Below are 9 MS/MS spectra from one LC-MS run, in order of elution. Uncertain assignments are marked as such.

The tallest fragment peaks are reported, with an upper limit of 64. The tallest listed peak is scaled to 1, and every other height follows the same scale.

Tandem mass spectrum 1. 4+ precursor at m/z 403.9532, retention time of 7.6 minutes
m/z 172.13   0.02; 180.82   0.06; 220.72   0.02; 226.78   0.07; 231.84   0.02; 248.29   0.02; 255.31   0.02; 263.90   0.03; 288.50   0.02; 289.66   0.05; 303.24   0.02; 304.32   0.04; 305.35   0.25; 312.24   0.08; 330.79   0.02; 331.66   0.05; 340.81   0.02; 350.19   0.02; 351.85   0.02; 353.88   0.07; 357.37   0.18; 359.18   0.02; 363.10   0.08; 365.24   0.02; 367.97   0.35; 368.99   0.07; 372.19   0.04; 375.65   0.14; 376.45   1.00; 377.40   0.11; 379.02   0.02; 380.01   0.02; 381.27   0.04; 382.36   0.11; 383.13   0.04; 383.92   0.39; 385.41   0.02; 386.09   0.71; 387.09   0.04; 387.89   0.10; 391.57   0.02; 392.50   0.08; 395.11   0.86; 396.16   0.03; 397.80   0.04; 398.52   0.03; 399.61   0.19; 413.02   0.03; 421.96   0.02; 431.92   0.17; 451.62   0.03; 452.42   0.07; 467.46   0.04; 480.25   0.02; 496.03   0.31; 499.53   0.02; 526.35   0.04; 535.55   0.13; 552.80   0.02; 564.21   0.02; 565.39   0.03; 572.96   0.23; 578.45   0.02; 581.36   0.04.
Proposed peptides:
  (tmtpro)-M(ox)GNGALHGDHQR (prob. 35%)
  none of these (prob. 65%)
Observed mass: 1611.784 Da
Peak annotations:
  312.24 b3 2+ or y8 3+
  375.65 y6 2+
  387.89 y11 3+
  399.61 precursor-H2O 4+
  431.92 y7 2+
  496.03 y9 2+

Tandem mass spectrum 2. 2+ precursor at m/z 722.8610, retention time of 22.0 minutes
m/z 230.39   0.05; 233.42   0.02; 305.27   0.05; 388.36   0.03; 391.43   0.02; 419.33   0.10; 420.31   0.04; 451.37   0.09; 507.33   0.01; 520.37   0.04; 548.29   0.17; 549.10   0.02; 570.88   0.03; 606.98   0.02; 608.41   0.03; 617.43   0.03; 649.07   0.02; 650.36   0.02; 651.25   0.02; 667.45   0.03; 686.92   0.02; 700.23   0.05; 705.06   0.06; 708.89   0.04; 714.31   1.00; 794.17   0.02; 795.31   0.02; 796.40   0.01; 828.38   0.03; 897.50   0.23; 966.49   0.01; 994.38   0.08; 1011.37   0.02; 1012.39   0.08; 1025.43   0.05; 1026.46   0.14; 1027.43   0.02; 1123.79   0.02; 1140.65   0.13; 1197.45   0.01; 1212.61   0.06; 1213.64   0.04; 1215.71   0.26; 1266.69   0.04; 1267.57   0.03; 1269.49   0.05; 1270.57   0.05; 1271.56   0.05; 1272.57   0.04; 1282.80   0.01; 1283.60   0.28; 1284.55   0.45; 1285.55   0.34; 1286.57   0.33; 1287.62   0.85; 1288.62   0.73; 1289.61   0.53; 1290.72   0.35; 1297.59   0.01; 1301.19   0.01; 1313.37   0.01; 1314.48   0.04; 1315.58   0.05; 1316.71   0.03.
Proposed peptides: unassigned
Observed mass: 1443.707 Da

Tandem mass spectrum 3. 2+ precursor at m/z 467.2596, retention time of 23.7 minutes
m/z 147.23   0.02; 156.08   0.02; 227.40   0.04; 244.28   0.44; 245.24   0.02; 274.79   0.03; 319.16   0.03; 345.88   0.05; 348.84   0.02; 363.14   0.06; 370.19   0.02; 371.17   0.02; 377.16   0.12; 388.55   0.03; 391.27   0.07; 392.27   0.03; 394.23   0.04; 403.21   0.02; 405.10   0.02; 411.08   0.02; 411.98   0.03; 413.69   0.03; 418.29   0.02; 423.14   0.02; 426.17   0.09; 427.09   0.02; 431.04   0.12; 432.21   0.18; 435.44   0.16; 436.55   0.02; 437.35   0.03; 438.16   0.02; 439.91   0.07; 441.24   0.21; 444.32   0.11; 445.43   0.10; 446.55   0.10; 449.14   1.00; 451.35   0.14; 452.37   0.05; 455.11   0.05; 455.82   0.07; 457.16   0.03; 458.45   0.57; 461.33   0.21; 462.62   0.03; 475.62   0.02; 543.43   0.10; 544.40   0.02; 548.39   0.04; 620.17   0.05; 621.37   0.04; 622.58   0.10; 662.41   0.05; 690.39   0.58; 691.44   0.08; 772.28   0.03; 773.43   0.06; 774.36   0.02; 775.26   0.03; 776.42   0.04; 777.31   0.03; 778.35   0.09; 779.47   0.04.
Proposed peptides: unassigned
Observed mass: 932.505 Da

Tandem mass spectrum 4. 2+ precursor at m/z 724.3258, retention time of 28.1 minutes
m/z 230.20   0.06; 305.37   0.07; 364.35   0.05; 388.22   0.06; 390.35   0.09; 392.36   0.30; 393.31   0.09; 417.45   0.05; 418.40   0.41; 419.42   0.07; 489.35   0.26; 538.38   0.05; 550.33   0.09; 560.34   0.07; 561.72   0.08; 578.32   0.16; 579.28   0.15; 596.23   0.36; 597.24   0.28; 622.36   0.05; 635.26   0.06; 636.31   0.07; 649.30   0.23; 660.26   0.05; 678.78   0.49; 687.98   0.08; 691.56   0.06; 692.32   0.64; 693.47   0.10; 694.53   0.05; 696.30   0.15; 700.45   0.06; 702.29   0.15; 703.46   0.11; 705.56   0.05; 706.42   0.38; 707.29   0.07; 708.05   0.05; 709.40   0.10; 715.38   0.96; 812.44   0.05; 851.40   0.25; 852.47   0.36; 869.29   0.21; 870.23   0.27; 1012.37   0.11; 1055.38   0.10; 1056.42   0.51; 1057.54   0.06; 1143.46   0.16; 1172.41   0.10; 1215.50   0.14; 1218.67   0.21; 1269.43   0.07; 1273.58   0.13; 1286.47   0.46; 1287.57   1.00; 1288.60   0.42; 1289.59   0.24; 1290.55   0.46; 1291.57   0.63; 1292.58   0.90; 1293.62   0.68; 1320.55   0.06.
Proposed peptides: unidentified
Observed mass: 1446.637 Da

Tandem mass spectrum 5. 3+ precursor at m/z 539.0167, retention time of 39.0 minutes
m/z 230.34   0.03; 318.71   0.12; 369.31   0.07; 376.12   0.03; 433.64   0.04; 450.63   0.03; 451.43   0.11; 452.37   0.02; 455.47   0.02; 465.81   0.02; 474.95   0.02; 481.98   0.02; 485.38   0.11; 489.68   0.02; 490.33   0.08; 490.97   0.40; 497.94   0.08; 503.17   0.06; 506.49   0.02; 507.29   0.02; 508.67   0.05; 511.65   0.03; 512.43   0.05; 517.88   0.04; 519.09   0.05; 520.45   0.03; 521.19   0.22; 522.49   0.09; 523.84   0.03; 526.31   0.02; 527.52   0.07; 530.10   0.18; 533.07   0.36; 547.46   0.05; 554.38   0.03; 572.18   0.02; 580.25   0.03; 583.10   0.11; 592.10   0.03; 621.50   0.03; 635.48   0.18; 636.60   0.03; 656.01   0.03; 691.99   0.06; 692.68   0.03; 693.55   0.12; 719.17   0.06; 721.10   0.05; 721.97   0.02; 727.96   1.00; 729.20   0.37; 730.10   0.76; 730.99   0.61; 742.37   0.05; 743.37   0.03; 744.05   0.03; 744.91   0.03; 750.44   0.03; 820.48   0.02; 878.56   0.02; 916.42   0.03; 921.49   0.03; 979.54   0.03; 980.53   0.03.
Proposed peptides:
  (tmtpro)-GAK(tmtpro)DIAK(tmtpro) (prob. 55%)
  none of these (prob. 45%)
Observed mass: 1614.028 Da
Peak annotations:
  318.71 y3 2+
  451.43 y1
  452.37 y1 13C
  490.97 b4 2+
  522.49 y2
  533.07 precursor-H2O 3+
  547.46 b5 2+
  583.10 b6 2+ or y5-H2O 2+
  592.10 y5 2+
  635.48 y3
  636.60 y3 13C
  750.44 y4

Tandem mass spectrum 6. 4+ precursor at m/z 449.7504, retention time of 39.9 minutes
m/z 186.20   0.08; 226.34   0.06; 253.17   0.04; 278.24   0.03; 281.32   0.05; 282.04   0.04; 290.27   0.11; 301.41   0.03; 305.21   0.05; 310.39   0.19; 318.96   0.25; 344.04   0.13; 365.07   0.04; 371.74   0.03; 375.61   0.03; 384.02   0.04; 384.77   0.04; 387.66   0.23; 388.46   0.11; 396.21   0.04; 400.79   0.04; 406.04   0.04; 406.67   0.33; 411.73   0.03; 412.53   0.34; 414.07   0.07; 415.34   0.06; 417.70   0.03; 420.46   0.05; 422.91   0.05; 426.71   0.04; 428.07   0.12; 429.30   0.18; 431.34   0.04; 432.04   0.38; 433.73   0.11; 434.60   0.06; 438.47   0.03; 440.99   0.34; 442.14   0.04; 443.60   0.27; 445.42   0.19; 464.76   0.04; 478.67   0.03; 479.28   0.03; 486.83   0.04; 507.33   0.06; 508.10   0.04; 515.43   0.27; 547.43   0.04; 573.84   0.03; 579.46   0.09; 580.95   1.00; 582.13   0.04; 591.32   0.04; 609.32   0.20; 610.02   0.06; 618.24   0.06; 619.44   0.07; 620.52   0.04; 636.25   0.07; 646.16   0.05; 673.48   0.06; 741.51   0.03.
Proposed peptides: unknown
Observed mass: 1794.972 Da

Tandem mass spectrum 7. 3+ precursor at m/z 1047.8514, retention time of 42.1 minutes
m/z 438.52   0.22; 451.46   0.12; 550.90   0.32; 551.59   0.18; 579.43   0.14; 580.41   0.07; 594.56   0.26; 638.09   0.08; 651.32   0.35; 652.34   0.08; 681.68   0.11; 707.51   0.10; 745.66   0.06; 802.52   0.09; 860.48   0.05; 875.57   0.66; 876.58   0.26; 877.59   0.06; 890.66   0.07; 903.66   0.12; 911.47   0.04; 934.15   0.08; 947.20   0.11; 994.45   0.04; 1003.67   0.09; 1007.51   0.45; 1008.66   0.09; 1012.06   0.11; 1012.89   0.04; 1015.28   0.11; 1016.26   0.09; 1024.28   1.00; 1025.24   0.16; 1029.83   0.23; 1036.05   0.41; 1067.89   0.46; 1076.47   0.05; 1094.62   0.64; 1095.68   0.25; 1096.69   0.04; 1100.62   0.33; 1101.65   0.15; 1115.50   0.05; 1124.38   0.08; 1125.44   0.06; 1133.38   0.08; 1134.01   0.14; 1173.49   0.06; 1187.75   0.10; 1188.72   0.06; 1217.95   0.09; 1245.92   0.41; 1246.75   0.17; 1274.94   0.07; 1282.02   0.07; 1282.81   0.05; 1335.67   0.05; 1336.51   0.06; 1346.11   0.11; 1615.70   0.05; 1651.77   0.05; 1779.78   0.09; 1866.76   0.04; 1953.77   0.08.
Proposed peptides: unidentified
Observed mass: 3140.532 Da

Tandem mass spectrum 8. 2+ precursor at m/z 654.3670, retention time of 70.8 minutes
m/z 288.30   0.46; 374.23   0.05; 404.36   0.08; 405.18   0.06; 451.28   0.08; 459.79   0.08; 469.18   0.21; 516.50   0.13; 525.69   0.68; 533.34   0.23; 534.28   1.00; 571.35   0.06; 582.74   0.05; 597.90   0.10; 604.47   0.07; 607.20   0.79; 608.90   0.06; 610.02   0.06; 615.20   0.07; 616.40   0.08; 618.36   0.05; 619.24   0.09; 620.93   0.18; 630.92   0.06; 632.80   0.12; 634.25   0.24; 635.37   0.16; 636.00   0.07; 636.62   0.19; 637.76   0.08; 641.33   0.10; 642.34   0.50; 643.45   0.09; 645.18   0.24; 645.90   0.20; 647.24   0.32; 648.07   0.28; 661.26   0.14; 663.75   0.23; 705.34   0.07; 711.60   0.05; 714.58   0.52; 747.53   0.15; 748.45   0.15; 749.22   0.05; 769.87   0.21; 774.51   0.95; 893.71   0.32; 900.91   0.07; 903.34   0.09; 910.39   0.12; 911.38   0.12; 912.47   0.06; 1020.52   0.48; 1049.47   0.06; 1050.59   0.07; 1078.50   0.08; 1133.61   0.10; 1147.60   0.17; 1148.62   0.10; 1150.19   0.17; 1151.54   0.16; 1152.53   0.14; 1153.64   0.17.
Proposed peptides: no reliable match
Observed mass: 1306.719 Da

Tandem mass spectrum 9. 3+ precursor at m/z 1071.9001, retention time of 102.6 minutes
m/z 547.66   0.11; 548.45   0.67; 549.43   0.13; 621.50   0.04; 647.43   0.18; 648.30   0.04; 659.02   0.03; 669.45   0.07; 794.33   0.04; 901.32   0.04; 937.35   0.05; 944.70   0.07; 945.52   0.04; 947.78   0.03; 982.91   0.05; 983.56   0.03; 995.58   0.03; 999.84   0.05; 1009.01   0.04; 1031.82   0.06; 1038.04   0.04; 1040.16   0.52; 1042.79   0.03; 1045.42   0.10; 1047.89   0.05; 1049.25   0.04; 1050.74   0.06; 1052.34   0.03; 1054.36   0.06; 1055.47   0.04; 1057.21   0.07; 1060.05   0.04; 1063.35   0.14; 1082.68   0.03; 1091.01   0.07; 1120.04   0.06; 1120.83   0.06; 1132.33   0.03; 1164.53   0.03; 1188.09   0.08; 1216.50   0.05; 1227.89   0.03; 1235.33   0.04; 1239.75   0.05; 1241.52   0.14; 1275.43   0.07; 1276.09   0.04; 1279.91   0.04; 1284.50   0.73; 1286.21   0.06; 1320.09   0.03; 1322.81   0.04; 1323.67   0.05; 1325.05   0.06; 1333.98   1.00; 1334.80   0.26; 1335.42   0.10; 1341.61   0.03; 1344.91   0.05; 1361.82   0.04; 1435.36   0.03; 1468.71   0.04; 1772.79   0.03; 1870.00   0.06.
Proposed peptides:
  (tmtpro)-TSQSVSGEEIDAM(ox)DVQQLSQIVPK(tmtpro) (prob. 85%)
  none of these (prob. 15%)
Mods: a TMTpro tag on the N-terminus, oxidation on M13 and a TMTpro tag on K24
Elemental formula: C124[13C]14H231N31[15N]4O49S
Precursor mass error: +1.6 ppm
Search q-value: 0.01
Observed mass: 3212.678 Da
Peak annotations:
  548.45 y2
  549.43 y2 13C
  621.50 b3
  647.43 y3
  648.30 y3 13C
  1063.35 b17 2+ or b8-NH3
  1132.33 y17 2+
  1227.89 b20 2+
  1284.50 b21 2+
  1322.81 b10
  1333.98 b22 2+
  1344.91 y9
  1870.00 b15

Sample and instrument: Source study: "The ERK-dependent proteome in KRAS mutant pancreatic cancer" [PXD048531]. Sample origin: Homo sapiens. Sample details: material: cultured cells; health: pancreatic ductal adenocarcinoma (KRAS mutant); extract: total peptides (global proteome); multiplexed conditions: SCH772984 1 uM vs vehicle (DMSO), 1 h and 24 h; fraction: 16. Proteins were cut into peptides with trypsin. The fragmentation method was CID, and the measurements were made on Orbitrap Fusion Lumos. Fragments were measured at unit resolution, so match them within 0.5 m/z.